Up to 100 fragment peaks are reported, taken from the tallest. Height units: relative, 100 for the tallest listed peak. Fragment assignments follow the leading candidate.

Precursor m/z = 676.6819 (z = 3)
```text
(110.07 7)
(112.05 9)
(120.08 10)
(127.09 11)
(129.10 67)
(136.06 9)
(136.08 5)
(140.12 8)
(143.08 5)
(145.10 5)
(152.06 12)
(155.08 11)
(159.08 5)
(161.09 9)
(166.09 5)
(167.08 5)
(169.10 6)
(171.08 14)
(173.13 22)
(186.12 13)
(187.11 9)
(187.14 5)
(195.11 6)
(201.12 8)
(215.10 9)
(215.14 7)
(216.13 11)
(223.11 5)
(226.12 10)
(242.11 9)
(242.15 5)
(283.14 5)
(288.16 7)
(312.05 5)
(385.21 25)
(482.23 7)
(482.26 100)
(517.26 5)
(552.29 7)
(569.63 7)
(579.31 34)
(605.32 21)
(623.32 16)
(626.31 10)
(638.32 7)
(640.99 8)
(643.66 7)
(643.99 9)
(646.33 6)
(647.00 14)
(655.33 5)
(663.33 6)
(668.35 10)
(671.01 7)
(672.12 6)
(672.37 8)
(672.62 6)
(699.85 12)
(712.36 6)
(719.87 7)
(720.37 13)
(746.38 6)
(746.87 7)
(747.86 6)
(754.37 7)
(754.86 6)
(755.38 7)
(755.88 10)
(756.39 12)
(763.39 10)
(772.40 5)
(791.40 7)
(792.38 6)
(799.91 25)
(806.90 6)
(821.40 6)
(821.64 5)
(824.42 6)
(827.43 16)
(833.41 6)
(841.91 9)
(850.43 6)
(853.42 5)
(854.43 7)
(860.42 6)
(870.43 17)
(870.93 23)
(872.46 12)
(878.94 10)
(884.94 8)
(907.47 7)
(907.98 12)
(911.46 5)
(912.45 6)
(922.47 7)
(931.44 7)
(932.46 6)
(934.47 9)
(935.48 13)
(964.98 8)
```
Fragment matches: y2 +AA = 161.09, y3 2+ +K = 145.10, y11 2+ = 626.31, y12 2+ +F = 699.85, y13 2+ +L = 756.39, y14 2+ +S = 799.91, y16 2+ +SK = 907.47, y16 3+ = 605.32, y17 2+ +D = 964.98, b2 +VD = 215.10, b5 +SKS = 517.26, b14 2+ = 841.91, b15 2+ +G = 870.43, b16 2+ +K = 934.47, y2-H2O = 143.08, b12-NH3 2+ = 754.37, b14-NH3 2+ = 833.41, a2 = 187.11, parent-NH3 3+ = 671.01, immonium H = 110.07, immonium F = 120.08, immonium Y = 136.08, b15 2+ iso1 = 870.93
Plausible peptides:
#1 VDSKSLFHYRQYSAGKAA, 99%
Molecular formula: C91H138N26O27
Precursor error: +0.7 ppm
Share of listed intensity explained: 23%
Bond coverage: 9 of 17
Protein's organism: Homo sapiens

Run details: Source organism: Homo sapiens. The sample: extract: HLA-I bound peptides (immunoprecipitation). The peptides went into the measurement without being digested by a protease. Instrument used: Orbitrap Fusion Lumos. Fragmentation used: HCD.